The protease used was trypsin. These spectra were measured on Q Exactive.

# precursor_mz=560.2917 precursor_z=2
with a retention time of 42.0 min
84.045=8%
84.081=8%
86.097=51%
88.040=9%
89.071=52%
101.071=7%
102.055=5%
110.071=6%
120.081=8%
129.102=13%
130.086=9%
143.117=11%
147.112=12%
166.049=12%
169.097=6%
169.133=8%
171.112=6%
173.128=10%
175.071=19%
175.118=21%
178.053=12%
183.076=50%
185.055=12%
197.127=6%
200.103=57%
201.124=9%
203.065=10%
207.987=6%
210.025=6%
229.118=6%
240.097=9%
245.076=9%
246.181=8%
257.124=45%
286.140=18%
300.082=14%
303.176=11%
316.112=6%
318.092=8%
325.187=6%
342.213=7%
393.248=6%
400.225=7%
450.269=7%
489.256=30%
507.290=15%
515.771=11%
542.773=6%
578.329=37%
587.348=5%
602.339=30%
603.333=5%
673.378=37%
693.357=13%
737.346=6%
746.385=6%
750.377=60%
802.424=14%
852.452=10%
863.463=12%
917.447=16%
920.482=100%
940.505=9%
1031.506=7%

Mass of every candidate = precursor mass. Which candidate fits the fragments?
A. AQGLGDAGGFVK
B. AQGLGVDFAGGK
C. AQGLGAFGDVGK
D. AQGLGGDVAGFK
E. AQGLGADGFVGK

A - AQGLGDAGGFVK.

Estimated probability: 0.99
Labelled peaks:
- 84.05: Q-NH3 immonium
- 84.08: K-NH3 immonium
- 86.10: L/I immonium
- 88.04: D immonium
- 101.07: Q immonium
- 120.08: F immonium
- 129.10: y1-H2O
- 130.09: y1-NH3
- 143.12: internal GL-CO
- 147.11: y1
- 171.11: internal GL
- 183.08: b2-NH3
- 200.10: b2
- 240.10: b3-NH3
- 246.18: y2
- 257.12: b3
- 286.14: internal LGD
- 393.25: y3
- 450.27: y4
- 507.29: y5
- 515.77: y11-H2O++
- 578.33: y6
- 693.36: y7
- 750.38: y8
- 863.46: y9
- 920.48: y10
- 1031.51: y11-NH3
Likely also present: DSDEALWQR [z=2] - y1 175.12, b2 203.07, y2 303.18, b3 318.09, y3 489.26, y4 602.34, y5 673.38, y6 802.42, y7 917.45